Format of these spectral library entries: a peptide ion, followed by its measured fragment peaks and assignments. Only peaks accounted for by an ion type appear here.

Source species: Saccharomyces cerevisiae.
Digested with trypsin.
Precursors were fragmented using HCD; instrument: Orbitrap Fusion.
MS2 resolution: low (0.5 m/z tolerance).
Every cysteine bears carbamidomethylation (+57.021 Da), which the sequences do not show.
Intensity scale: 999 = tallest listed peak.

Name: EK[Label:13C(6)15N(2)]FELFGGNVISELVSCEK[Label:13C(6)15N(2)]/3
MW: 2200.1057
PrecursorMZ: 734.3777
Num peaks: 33
120.15 324 imm(F)
248.07 117 b2-H2O+
266.15 86 b2+ or y2-H2O+
284.11 97 y2+
328.14 63 b5++
395.20 71 b3-H2O+
444.12 204 y3+
515.73 74 b9++
531.14 534 y4+
532.18 129 y4+ isotope
542.29 208 b4+
543.26 99 b4+ isotope
556.34 74 b10-H2O++
565.31 107 b10++
630.27 434 y5+
631.20 193 y5+ isotope
655.43 74 b5+
656.49 77 b12-H2O++
743.37 243 y6+
784.32 71 b6-H2O+
802.39 78 b6+
872.47 216 y7+
873.42 101 y7+ isotope
959.41 999 y8+
960.46 511 y8+ isotope
1012.42 72 b9-H2O+
1013.46 73 b9-NH3+
1030.47 194 b9+
1072.44 292 y9+
1073.44 226 y9+ isotope
1111.51 79 b10-H2O+
1129.57 182 b10+
1130.59 133 b10+ isotope
Confidence in the match: 99%

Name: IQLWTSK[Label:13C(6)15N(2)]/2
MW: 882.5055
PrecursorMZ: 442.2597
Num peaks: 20
137.01 248 y1-H2O+
155.06 237 y1+
159.06 211 imm(W)
214.11 126 a2+
224.07 192 b2-H2O+ or y2-H2O+
225.05 247 b2-NH3+ or y2-NH3+
242.07 999 y2+ or b2+
325.17 168 y3-H2O+
343.17 559 y3+
355.15 103 b3+
433.45 121 precursor-H2O++
511.24 108 y4-H2O+
529.18 489 y4+
530.21 95 y4+ isotope
642.25 963 y5+
643.29 313 y5+ isotope
753.36 548 y6-NH3+
754.38 173 y6-NH3+ isotope
770.43 458 y6+
771.37 194 y6+ isotope
Confidence in the match: 99%